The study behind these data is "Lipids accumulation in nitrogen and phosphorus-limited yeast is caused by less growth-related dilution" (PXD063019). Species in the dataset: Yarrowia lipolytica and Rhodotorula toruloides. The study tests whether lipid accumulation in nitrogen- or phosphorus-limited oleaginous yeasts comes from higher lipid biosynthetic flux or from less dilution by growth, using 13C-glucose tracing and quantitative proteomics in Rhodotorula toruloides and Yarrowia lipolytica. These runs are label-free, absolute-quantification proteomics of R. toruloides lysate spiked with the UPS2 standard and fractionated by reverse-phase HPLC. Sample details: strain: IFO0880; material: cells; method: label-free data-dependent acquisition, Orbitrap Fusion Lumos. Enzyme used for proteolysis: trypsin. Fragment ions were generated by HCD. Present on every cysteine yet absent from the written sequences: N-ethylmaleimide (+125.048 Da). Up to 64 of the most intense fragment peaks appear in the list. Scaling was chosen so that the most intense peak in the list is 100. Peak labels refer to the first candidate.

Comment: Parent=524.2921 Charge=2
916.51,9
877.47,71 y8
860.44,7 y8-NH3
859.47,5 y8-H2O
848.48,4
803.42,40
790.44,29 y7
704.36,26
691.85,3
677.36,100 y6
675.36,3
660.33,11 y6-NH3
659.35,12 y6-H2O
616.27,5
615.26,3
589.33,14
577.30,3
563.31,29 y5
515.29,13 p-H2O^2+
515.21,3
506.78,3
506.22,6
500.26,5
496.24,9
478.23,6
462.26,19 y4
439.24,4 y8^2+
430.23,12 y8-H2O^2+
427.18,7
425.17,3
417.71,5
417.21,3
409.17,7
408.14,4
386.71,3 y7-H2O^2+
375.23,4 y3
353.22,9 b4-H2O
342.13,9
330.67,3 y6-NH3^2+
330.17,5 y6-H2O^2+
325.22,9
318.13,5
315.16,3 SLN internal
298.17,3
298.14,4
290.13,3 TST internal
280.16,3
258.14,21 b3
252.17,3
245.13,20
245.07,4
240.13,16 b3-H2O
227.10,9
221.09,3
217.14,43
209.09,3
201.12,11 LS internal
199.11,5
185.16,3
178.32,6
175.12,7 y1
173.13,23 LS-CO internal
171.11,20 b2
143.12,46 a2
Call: GLSLNTSTVR (confidence 0.99)
Modified residues: none
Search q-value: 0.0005
Precursor neutral mass: 1046.570 Da
Order not shown by the fragments: G1-L2, T8-V9